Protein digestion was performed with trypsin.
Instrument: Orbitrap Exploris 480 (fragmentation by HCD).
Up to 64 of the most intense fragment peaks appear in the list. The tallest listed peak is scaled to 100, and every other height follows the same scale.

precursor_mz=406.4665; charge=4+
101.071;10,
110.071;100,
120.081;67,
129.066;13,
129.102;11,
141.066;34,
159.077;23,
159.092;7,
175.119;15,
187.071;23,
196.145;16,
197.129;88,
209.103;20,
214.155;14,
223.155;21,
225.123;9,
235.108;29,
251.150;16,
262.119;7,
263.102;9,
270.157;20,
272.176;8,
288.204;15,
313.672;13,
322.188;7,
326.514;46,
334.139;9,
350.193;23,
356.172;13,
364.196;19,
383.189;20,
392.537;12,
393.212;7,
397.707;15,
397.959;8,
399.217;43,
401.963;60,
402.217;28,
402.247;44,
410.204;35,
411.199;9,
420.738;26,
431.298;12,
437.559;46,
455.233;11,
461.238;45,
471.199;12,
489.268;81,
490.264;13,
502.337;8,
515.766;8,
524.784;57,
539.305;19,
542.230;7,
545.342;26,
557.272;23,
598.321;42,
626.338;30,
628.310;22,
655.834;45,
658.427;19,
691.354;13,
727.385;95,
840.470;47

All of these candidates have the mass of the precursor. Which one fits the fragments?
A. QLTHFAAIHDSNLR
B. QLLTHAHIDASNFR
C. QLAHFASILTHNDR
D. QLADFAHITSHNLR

(D)

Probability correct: 99%
Fragment annotation: 101.071 is a1, 110.071 is imm(H), 120.081 is imm(F), 159.077 is internal AD-CO, 175.119 is y1, 187.071 is internal AD, 209.103 is internal AH, 214.155 is a2, 223.155 is internal HI-CO, 225.123 is b2-NH3, 235.108 is internal DF-CO, 251.150 is internal HI, 263.102 is internal DF, 270.157 is y4²⁺, 288.204 is y2, 313.672 is y5²⁺, 322.188 is internal AHI, 326.514 is y8³⁺, 334.139 is internal ADF, 350.193 is y9³⁺, 356.172 is internal FAH, 364.196 is y6²⁺, 383.189 is b7-H2O²⁺, 399.217 is y10³⁺, 401.963 is p-H2O⁴⁺, 402.217 is p-H2O⁴⁺ M+1, 402.247 is y3, 410.204 is b4-H2O, 420.738 is y7²⁺, 437.559 is y11³⁺, 461.238 is y12³⁺, 471.199 is internal DFAH, 489.268 is y8²⁺, 524.784 is y9²⁺, 539.305 is y4, 557.272 is b5-H2O, 598.321 is y10²⁺, 626.338 is y5, 628.310 is b6-H2O, 655.834 is y11²⁺, 691.354 is y12²⁺, 727.385 is y6, 840.470 is y7